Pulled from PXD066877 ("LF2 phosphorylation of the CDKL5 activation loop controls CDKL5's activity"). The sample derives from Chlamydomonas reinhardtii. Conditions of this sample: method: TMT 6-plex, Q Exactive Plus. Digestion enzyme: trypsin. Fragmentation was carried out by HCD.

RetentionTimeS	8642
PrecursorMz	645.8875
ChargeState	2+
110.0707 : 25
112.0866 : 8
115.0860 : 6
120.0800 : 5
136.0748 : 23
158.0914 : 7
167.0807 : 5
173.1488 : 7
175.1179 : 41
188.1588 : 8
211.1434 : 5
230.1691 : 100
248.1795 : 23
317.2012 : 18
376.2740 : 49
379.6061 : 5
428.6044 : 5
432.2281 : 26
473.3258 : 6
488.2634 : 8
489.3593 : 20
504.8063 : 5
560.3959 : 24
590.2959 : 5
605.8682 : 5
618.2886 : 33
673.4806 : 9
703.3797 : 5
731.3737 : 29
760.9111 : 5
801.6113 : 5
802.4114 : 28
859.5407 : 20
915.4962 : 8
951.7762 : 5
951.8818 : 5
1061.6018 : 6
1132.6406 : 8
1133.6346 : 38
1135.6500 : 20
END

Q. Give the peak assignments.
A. cleaved tag at 230.1691 | b1+ at 317.2012 | y1+ at 376.2740 | b2+ at 432.2281 | y2+ at 489.3593 | y3+ at 560.3959 | a4+ at 590.2959 | b4+ at 618.2886 | y4+ at 673.4806 | a5+ at 703.3797 | b5+ at 731.3737 | b6+ at 802.4114 | y6+ at 859.5407 | b7+ at 915.4962

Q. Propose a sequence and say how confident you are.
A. (+229.16)-SDGELALK(+229.16)
Probability correct: 99%
Runners-up: none close

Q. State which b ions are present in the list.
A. b1, b2, b4, b5, b6 and b7.